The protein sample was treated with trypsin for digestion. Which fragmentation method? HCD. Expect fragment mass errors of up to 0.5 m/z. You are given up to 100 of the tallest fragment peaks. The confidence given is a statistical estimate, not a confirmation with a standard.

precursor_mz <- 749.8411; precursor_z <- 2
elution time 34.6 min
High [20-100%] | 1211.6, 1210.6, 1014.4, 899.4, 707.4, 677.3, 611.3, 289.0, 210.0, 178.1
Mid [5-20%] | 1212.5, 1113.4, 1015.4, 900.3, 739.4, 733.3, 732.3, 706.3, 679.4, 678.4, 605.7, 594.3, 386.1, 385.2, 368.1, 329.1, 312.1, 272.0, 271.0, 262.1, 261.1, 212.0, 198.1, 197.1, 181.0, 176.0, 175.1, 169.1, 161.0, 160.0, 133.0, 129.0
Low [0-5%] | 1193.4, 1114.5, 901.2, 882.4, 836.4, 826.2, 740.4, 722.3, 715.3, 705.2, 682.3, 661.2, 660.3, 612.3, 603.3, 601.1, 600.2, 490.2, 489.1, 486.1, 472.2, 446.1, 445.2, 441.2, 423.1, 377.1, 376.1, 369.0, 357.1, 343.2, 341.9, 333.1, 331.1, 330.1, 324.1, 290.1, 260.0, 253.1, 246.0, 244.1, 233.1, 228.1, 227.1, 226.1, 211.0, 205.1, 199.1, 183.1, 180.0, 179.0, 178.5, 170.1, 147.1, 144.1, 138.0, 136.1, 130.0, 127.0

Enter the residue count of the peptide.
13 amino acid residues.

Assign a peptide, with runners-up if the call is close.
C[Carbamidomethyl]QPVDC[Carbamidomethyl]GAPEPIR 99%

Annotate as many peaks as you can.
y(11) (1210.6), y(11) M+1 (1211.6), y(9) (1014.4), y(8) (899.4), b(2) (289.0), y(5) (611.3), a(1) (133.0), y(3) (385.2), y(7) (739.4), y(9) M+1 (1015.4), y(1) (175.1), y(8) M+1 (900.3), y(10) (1113.4), b(3) (386.1), b(2)-NH3 (272.0), b(2)-H2O (271.0), y(5)-NH3 (594.3), a(2) (261.1), y(6) (682.3), b(5) (600.2), y(5) M+1 (612.3), y(7) M+1 (740.4), b(11)-H2O (1193.4), y(8)-NH3 (882.4)

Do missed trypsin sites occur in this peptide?
Missed cleavages: none.

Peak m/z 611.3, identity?
The annotation at m/z 611.3 is y(5), which stands for the last 5 residues (PEPIR), charge 1+.

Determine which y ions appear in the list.
y1, y3, y5, y6, y7, y8, y9, y10 and y11.